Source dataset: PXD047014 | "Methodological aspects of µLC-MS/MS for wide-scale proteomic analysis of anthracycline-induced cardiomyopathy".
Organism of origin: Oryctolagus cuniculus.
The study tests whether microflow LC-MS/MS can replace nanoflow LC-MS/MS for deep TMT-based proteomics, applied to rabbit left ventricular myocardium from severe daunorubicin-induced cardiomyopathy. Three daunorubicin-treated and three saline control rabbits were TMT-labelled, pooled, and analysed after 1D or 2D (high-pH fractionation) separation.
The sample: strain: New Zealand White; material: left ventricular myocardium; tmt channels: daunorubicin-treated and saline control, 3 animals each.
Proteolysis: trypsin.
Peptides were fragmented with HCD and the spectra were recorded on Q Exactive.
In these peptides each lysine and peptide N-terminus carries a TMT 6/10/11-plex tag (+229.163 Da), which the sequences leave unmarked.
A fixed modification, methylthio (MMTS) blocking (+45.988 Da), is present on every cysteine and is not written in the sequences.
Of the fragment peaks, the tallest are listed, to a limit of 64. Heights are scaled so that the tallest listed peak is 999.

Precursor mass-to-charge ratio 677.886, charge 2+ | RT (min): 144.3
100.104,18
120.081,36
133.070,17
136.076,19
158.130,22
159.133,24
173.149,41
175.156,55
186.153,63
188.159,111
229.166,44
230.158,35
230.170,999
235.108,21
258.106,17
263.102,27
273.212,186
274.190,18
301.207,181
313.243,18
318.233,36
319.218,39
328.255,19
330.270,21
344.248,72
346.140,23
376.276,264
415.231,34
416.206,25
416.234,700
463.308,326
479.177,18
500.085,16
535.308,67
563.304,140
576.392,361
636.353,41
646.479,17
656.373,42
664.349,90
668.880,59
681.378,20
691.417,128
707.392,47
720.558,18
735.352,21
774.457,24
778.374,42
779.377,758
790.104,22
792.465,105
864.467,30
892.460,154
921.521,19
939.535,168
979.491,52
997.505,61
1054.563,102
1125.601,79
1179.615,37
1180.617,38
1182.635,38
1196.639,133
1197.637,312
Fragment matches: 120.081 [immonium F]; 230.170 [intact tag]; 235.108 [int(DF-CO)]; 263.102 [int(DF)]; 273.212 [a1+]; 301.207 [b1+]; 376.276 [y1+]; 416.234 [b2+]; 463.308 [y2+]; 479.177 [int(DFTD)]; 535.308 [a3+]; 563.304 [b3+]; 576.392 [y3+]; 636.353 [a4+]; 664.349 [b4+]; 668.880 [precursor-H2O++]; 691.417 [y4+]; 774.457 [y5-H2O+]; 779.377 [b5+]; 792.465 [y5+]; 864.467 [a6+]; 892.460 [b6+]; 921.521 [y6-H2O+]; 939.535 [y6+]; 979.491 [b7+]; 1054.563 [y7+]
Potential peptides:
1. ADFTDISK, 0.99
PTMs: only the fixed ones
Formula: C55[13C]8H101N11[15N]2O19
Calculated monoisotopic mass: 1353.7546 Da
Share of listed intensity explained: 75%
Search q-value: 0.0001
Protein's organism: Oryctolagus cuniculus
Precursor neutral mass: 1353.757 Da